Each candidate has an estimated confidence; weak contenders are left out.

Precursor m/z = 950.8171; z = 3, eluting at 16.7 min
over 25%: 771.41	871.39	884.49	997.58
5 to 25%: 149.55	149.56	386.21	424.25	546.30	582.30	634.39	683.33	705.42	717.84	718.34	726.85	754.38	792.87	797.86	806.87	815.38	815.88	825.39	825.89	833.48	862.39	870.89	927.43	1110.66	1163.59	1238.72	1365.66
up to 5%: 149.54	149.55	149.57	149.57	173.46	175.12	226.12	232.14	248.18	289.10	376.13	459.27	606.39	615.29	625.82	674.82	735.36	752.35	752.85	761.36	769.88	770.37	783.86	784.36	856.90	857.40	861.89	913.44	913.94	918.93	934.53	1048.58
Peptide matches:
#1 [TMT6plex]-H[Carbamidomethyl]PIAQTNDSDSC[Carbamidomethyl]QIIIPQSQVGR, 90%
Mods: a TMT 6/10/11-plex tag on the N-terminus, carbamidomethylation on H1 and carbamidomethylation on C12 | Chemical formula: C116[13C]4H197N36[15N]O41S | Precursor error: +0.1 ppm | Matched intensity: 75% | Cleavages seen: 19 of 22 | Protein match: Rab GDP dissociation inhibitor (CTHT_0029670, G0S8F2) | Protein's organism: Chaetomium thermophilum | Measured neutral mass: 2849.429 Da | Order taken from the database: P2-I3, P17-Q18, Q20-V21
Matched peaks:
175.12 y1
226.12 int PQ
232.14 y2
289.10 int C[Carbamidomethyl]Q
376.13 int SC[Carbamidomethyl]Q
386.21 y7++
424.25 b1
459.27 y4
546.30 y5
582.30 b8++
606.39 a3
625.82 b9++
634.39 b3
674.82 b10-NH3++
683.33 b10++
705.42 b4
717.84 b11-H2O++
718.34 b11-NH3++
726.85 b11++
754.38 y7-NH3
771.41 y7
797.86 b12-H2O++
806.87 b12++
833.48 b5
861.89 b13-H2O++
862.39 b13-NH3++
870.89 b13++
871.39 b13++ isotope
884.49 y8
927.43 b14++
934.53 b6
997.58 y9
1048.58 b7
1110.66 y10
1163.59 b8
1238.72 y11
1365.66 b10

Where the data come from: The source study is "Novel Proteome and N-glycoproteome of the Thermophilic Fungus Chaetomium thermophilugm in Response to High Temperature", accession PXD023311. Species sampled: Thermochaetoides thermophila. Sample details: strain: CGMCC 3.17990; material: mycelium; medium: CCM medium; time: 3 days growth; temperature: 30, 50 and 55 °C mixed in one TMT set; fraction: 17. The sample was digested using trypsin. Run on Q Exactive Plus, fragmented with HCD.